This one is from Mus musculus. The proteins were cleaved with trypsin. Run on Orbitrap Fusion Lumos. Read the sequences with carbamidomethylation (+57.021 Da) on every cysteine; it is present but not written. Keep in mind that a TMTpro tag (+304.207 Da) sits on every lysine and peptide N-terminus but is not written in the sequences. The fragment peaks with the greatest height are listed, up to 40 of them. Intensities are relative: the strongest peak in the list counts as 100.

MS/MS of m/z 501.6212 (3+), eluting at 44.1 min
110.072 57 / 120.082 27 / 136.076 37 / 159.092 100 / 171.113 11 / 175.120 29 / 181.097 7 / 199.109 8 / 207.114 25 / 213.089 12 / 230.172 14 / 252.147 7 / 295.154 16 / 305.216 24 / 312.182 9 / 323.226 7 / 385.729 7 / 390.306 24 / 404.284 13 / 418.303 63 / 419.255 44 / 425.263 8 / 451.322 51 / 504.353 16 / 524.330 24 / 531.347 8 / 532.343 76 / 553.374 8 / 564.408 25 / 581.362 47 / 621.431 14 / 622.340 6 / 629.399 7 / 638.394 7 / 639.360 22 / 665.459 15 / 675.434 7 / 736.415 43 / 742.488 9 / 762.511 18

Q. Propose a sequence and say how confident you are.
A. {"IYWPDVIHR": "99%"}

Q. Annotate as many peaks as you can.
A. 175.120 y1+ | 312.182 y2+ | 425.263 y3+ | 524.330 y4+ | 639.360 y5+ | 736.415 y6+ | 418.303 b1+ | 581.362 b2+ | 295.154 y2-NH3+ | 622.340 y5-NH3+ | 390.306 a1+ | 553.374 a2+ | 213.089 int(PD) | 110.072 imm. H | 136.076 imm. Y | 159.092 imm. W | 305.216 whole tag

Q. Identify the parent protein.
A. Ribonuclease T2-B (Rnaset2b, C0HKG6), residues 99 to 107.

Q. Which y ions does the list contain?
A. y1, y2, y3, y4, y5 and y6.

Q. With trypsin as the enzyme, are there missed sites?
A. Missed sites: 0.